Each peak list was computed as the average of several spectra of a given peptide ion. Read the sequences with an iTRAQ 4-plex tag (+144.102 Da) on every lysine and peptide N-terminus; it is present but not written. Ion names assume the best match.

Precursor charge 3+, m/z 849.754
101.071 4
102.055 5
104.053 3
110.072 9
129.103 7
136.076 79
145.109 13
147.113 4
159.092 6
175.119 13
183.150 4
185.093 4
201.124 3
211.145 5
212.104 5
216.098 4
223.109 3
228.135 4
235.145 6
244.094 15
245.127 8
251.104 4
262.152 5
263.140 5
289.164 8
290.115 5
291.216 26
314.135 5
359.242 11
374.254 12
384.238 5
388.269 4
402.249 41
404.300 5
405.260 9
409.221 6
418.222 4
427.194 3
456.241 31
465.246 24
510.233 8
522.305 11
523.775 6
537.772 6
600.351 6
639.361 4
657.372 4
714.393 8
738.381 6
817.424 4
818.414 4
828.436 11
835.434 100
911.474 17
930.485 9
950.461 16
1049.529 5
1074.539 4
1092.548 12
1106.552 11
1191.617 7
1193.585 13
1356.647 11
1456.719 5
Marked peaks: {"175.119": "y1 +R", "262.152": "y2 +S", "409.221": "y3 +F", "522.305": "y4 +L", "738.381": "y6 +SE", "835.434": "y7 +P", "418.222": "y7 2+", "950.461": "y8 +D", "1049.529": "y9 +V", "1106.552": "y10 +G", "1193.585": "y11 +S", "1356.647": "y12 +Y", "289.164": "b2 +GS", "402.249": "b3 +I", "600.351": "b5 +PT", "657.372": "b6 +G", "714.393": "b7 +G", "828.436": "b8 +N", "1092.548": "b10 +TY", "1191.617": "b11 +V", "245.127": "y2-NH3", "817.424": "y7-H2O", "818.414": "y7-NH3", "384.238": "b3-H2O", "639.361": "b6-H2O", "911.474": "b9-H2O", "1074.539": "b10-H2O", "374.254": "a3", "183.150": "internal IP-CO", "185.093": "internal PS", "201.124": "internal SI", "211.145": "internal IP", "216.098": "internal NT", "223.109": "internal YS-CO", "235.145": "internal YV-CO", "251.104": "internal YS", "263.140": "internal YV", "314.135": "internal PSE", "427.194": "internal PTGGN", "102.055": "immonium E", "136.076": "immonium Y", "145.109": "intact tag"}
What it could be:
#1 GSIPTGGNTYVYSGVDPSELFSR [99%]
Monoisotopic mass: 2546.2411 Da
Explained intensity: 71%
Cleavages seen: 18 of 22
Order taken from the database: G1-S2, P4-T5, T9-Y10, S18-E19

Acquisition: The analysed material came from Plasmodium falciparum. Note that fragmentation was by HCD.